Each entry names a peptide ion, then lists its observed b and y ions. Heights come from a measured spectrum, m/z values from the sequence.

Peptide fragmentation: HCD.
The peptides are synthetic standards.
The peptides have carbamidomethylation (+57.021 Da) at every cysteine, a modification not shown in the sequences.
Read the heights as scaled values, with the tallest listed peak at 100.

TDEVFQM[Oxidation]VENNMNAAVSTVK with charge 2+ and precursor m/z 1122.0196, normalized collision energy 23
147.11=3 = y1 | 346.12=15 = b3
347.23=22 = y3 | 434.26=100 = y4
445.19=25 = b4 | 533.33=33 = y5
592.26=19 = b5 | 604.37=25 = y6
675.40=9 = y7 | 720.32=24 = b6
789.45=8 = y8 | 826.39=9 = y15^2
867.36=23 = b7 | 899.93=50 = y16^2
920.49=17 = y9 | 949.46=8 = y17^2
966.42=38 = b8 | 1013.98=9 = y18^2
1034.53=20 = y10 | 1095.47=21 = b9
1148.57=29 = y11 | 1277.62=64 = y12
1376.68=33 = y13 | 1454.59=6 = b12
1523.72=15 = y14 | 1639.67=6 = b14
1651.78=8 = y15

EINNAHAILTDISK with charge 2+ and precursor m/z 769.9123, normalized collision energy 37
147.11=39 = y1 | 234.14=100 = y2
243.13=12 = b2 | 347.23=30 = y3
357.18=7 = b3 | 375.68=1 = b7^2
462.26=16 = y4 | 471.22=4 = b4
499.29=11 = y9^2 | 534.81=2 = y10^2
542.26=19 = b5 | 563.30=21 = y5
591.83=2 = y11^2 | 648.85=5 = y12^2
676.39=24 = y6 | 679.32=28 = b6
750.35=42 = b7 | 789.47=19 = y7
860.51=28 = y8 | 863.44=27 = b8
976.52=13 = b9 | 997.57=24 = y9
1068.60=8 = y10 | 1077.57=2 = b10
1182.65=4 = y11 | 1192.60=25 = b11
1296.69=5 = y12 | 1305.68=1 = b12

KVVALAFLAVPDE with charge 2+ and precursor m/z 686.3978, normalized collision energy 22
263.09=2 = y2 | 360.14=100 = y3
457.30=2 = b9^2 | 459.21=5 = y4
506.83=2 = b10^2 | 511.36=3 = b5
582.40=2 = b6 | 643.33=2 = y6
729.47=3 = b7 | 842.55=3 = b8
913.59=7 = b9 | 1012.66=56 = b10

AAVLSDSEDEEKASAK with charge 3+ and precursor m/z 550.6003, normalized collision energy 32
143.08=22 = b2 | 147.11=6 = y1
218.15=4 = y2 | 242.15=30 = b3
305.18=7 = y3 | 355.23=2 = b4
376.22=7 = y4 | 439.22=3 = y8^2
503.74=3 = y9^2 | 504.31=6 = y5
547.25=26 = y10^2 | 604.77=22 = y11^2
633.36=6 = y6 | 648.28=100 = y12^2
704.83=61 = y13^2 | 754.36=13 = y14^2
762.40=7 = y7 | 789.88=2 = y15^2
877.43=13 = y8 | 1006.47=6 = y9
1093.50=8 = y10 | 1208.53=5 = y11
1295.56=8 = y12

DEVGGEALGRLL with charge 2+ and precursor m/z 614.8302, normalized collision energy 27
245.08=68 = b2 | 245.19=3 = y2
344.15=12 = b3 | 401.17=4 = b4
401.29=3 = y3 | 458.31=28 = y4
492.80=10 = y10^2 | 571.39=18 = y5
587.23=3 = b6 | 642.43=30 = y6
658.27=4 = b7 | 771.47=9 = y7
828.49=24 = y8 | 885.52=100 = y9
984.58=17 = y10 | 1097.56=1 = b11

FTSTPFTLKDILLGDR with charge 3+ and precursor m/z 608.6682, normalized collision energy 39
175.12=70 = y1 | 249.12=46 = b2
290.15=4 = y2 | 347.17=47 = y3
460.25=49 = y4 | 465.27=13 = y8^2
521.82=4 = y9^2 | 534.26=1 = b5
572.34=15 = y10^2 | 573.34=54 = y5
645.87=17 = y11^2 | 686.42=81 = y6
694.40=66 = y12^2 | 744.92=9 = y13^2
788.44=6 = y14^2 | 801.45=100 = y7
838.96=3 = y15^2 | 929.54=89 = y8
1042.63=52 = y9 | 1138.58=2 = b10
1143.67=58 = y10 | 1290.74=21 = y11
1387.79=24 = y12

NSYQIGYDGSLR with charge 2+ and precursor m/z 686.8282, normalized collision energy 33
175.12=13 = y1 | 202.08=22 = b2
288.20=2 = y2 | 365.15=30 = b3
375.24=1 = y3 | 432.26=33 = y4
493.20=11 = b4 | 547.28=14 = y5
606.29=3 = b5 | 663.31=1 = b6
710.35=11 = y6 | 767.37=100 = y7
880.45=56 = y8 | 1008.51=27 = y9
1171.57=9 = y10 | 1258.61=2 = y11